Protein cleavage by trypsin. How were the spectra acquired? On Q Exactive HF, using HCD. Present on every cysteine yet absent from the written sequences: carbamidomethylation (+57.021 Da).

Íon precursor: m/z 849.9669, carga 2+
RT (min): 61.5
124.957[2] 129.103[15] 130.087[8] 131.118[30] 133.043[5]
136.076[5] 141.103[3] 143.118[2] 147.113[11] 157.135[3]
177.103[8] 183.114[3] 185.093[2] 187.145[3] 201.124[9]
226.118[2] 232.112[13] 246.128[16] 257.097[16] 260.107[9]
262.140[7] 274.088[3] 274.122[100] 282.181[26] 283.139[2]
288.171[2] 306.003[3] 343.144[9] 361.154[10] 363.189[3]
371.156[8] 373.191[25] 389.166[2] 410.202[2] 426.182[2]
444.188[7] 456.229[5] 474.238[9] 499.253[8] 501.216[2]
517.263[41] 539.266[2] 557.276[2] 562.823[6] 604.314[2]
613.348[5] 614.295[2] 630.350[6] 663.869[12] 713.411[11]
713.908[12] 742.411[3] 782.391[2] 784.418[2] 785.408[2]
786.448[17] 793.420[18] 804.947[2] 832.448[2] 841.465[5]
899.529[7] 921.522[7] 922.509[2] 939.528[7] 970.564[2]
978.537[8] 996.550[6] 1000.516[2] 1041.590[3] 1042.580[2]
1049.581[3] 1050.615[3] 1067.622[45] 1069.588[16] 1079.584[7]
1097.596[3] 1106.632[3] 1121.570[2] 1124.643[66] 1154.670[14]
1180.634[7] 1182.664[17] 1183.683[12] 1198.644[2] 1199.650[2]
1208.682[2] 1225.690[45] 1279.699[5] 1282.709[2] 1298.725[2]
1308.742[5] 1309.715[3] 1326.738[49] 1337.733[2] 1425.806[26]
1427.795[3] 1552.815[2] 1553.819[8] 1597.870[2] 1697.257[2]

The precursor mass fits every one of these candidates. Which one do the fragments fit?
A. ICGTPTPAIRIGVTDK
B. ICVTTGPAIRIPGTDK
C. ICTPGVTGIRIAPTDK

B fits best. Matching the b and y ions to the spectrum gives 9 for A, 24 for B and 9 for C.

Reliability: 0.99
Fragment annotation:
y(1)-18	129.103
y(1)-17	130.087
Imm-C(cam)	133.043
y(1)	147.113
int(VT-18)	183.114
int(VT)	201.124
int(GPA)	226.118
int(CV-28)	232.112
a(2)	246.128
int(CV)	260.107
y(2)	262.140
b(2)	274.122
int(PAI)	282.181
int(CVT-18)	343.144
int(CVT)	361.154
y(3)	363.189
int(PGTD)	371.156
b(3)	373.191
b(4)-18	456.229
b(4)	474.238
y(5)-18	499.253
y(5)	517.263
b(5)-18	557.276
y(11)^2	562.823
y(12)^2	613.348
b(6)-18	614.295
y(6)	630.350
y(13)^2	663.869
y(14)^2	713.411
y(14)^2 iso1	713.908
b(8)-18	782.391
y(15)-18^2	784.418
y(7)	786.448
y(15)^2	793.420
y(8)	899.529
y(9)	970.564
a(10)	1041.590
y(10)	1067.622
b(10)	1069.588
y(11)-18	1106.632
y(11)	1124.643
a(11)	1154.670
b(11)	1182.664
y(12)	1225.690
y(13)-17	1309.715
y(13)	1326.738
y(14)	1425.806
b(15)	1552.815